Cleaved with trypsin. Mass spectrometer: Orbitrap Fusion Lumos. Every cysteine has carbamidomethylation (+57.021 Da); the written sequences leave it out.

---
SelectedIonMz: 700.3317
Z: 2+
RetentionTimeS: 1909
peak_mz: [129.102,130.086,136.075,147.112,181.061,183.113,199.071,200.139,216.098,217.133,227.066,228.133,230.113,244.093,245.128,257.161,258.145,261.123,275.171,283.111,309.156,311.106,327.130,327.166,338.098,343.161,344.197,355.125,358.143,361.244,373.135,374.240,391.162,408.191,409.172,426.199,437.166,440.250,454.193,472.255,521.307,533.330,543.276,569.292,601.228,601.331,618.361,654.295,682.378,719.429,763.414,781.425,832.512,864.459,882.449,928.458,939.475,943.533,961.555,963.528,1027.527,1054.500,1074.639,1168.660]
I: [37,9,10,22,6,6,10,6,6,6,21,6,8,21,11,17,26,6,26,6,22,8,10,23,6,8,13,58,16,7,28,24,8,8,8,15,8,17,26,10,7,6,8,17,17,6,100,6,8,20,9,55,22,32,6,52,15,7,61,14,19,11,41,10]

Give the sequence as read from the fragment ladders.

Precursor m/z = 700.3317, charge = 2+, neutral mass = 1398.649 Da.

The y series goes from the C-terminus, and its starting value is water plus a proton (19.018):
y1 147.112: +128.094 = K
y2 275.171: +128.059 = Q
y3 374.240: +99.069 = V
y4 521.307: +147.067 = F
y5 618.361: +97.054 = P
y6 781.425: +163.064 = Y
y7 928.458: +147.033 = M(+15.99)
y8 1027.527: +99.069 = V
Mass difference, last y ion to MH+: 372.13 = an unresolved gap

From these steps alone: [gap 372.13]VM(+15.99)YPFVQK.

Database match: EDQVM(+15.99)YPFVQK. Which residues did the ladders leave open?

The gap of 372.13 is EDQ, calculated 372.128.
Calculated mass 1398.649 Da; observed 1398.649 Da.

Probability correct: 99%
What each peak is: 147.11 is y1, 275.17 is y2, 374.24 is y3, 521.31 is y4, 618.36 is y5, 781.43 is y6, 928.46 is y7, 1027.53 is y8, 373.14 is b3, 129.10 is y1-H2O, 130.09 is y1-NH3, 257.16 is y2-H2O, 258.15 is y2-NH3, 601.33 is y5-NH3, 864.46 is y7-CH4SO, 963.53 is y8-CH4SO, 227.07 is b2-H2O, 355.13 is b3-H2O, 454.19 is b4-H2O, 601.23 is b5-H2O, 200.14 is QV-CO internal, 216.10 is DQ-CO internal, 217.13 is PF-CO internal, 228.13 is QV internal, 244.09 is DQ internal, 245.13 is PF internal, 261.12 is YP internal, 283.11 is M(+15.99)Y-CO internal, 311.11 is M(+15.99)Y internal, 343.16 is DQV internal, 344.20 is PFV internal, 408.19 is YPF internal, 472.26 is PFVQ internal, 136.08 is imm Y